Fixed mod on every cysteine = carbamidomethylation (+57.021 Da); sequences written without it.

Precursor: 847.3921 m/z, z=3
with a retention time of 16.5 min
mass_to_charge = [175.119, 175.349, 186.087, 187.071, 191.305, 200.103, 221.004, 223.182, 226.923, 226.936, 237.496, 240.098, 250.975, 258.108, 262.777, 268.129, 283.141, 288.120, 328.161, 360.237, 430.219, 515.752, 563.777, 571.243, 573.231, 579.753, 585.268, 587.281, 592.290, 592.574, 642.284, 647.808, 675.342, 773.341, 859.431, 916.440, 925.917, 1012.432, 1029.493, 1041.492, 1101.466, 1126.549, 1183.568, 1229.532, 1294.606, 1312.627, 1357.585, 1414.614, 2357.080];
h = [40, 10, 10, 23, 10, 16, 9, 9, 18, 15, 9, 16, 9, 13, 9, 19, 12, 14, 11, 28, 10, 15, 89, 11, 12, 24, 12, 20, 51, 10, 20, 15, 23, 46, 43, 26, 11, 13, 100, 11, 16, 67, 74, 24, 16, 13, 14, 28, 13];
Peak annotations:
* 175.119 = y1
* 360.237 = y3
* 675.342 = y6
* 859.431 = y8
* 430.219 = y8++
* 916.440 = y9
* 1029.493 = y10
* 1126.549 = y11
* 563.777 = y11++
* 1183.568 = y12
* 592.290 = y12++
* 1041.492 = y22++
* 187.071 = b2
* 288.120 = b3
* 587.281 = b6
* 773.341 = b8
* 1101.466 = b12
* 579.753 = b13++
* 1229.532 = b14
* 1357.585 = b15
* 1414.614 = b16
* 1294.606 = y13-NH3
* 647.808 = y13-NH3++
* 1012.432 = b11-H2O
* 571.243 = b13-NH3++
* 186.087 = int. QG
* 200.103 = int. AQ
* 240.098 = int. P[+15.9949]GS-H2O
* 258.108 = int. P[+15.9949]GS
* 268.129 = int. GPP[+15.9949]
* 283.141 = int. QGP
* 328.161 = int. AGAQ
Matches: {"GETGNKGEP[+15.9949]GSAGAQGPP[+15.9949]GPSGEEGKR": 0.70}

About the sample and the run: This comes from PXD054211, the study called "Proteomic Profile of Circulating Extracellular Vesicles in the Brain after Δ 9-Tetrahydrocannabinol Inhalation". The specimen is from Rattus norvegicus. The sample: strain: Wistar; material: cerebrospinal fluid extracellular vesicles; extract: size-exclusion EV isolation, RIPA lysis, tryptic digest. The digesting enzyme was trypsin. Mass spectrometer: Q Exactive HF-X.